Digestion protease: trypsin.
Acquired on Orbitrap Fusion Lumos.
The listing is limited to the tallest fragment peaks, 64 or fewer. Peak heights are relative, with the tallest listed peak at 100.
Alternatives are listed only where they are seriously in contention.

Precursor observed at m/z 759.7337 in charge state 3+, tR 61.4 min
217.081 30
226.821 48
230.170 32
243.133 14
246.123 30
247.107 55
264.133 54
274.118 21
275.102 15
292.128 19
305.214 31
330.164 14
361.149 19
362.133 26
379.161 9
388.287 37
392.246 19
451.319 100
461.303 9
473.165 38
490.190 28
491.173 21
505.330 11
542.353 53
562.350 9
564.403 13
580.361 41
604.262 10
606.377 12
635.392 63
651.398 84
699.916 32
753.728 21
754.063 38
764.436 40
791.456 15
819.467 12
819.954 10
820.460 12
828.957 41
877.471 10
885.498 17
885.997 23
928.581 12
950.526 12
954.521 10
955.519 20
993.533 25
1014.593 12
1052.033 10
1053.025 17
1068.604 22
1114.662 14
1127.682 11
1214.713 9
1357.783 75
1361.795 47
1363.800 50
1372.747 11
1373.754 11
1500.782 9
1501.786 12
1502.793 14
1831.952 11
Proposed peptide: QYSELEEEWK(+304.21)AEK(+304.21), probability 0.99
Elemental formula: C90[13C]14H159N19[15N]4O33; Intensity explained: 57%; Bond coverage: 11 of 12; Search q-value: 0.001; Observed mass: 2276.179 Da; Order not shown by the fragments: Q1-Y2
Marked peaks:
217.08: SE internal
243.13: EL internal
264.13: a2
274.12: b2-H2O
275.10: b2-NH3
292.13: b2
305.21: intact tag
330.16: SEL internal
361.15: b3-H2O
362.13: b3-NH3
379.16: b3
451.32: y1
490.19: b4-H2O
491.17: b4-NH3
542.35: y4^2+
562.35: y2-H2O
580.36: y2
604.26: b5-NH3
635.39: y5^2+
651.40: y3
699.92: y6^2+
753.73: prec-H2O^3+
754.06: prec-NH3^3+
764.44: y7^2+
819.47: EWK(+304.21)A internal
819.95: y8-H2O^2+
820.46: y8-H2O^2+ isotope
828.96: y8^2+
877.47: EEWK(+304.21) internal
885.50: y9^2+
886.00: y9^2+ isotope
993.53: y11^2+